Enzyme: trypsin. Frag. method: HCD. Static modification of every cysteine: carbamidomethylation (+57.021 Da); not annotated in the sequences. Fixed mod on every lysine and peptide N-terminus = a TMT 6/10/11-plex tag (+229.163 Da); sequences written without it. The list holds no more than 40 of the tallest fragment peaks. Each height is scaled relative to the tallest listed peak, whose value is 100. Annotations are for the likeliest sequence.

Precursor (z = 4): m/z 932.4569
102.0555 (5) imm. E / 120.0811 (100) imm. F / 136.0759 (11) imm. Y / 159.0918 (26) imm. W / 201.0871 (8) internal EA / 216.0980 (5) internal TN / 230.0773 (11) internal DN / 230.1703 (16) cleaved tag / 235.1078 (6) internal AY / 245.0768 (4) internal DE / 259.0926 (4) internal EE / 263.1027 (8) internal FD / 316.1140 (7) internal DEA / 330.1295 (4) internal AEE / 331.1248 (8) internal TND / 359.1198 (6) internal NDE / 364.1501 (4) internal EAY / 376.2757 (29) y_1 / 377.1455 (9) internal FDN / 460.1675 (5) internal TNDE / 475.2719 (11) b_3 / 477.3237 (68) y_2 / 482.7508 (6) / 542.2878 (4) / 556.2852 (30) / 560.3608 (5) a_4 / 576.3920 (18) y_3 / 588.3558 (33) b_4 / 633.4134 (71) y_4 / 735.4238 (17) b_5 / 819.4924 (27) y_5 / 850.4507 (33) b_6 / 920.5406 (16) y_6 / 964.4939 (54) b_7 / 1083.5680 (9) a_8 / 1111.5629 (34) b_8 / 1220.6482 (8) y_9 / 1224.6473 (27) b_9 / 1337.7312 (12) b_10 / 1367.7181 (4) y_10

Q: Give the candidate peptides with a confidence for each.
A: SGTIFDNFLITNDEAYAEEFGNETWGVTK 90%

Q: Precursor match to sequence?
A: The calculated m/z is 932.4608, so the error is -4.2 ppm.

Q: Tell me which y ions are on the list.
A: y1, y2, y3, y4, y5, y6, y9 and y10.

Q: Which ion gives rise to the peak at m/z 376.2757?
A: The identity of the m/z 376.2757 peak is y_1: the last residue (K), charge 1+.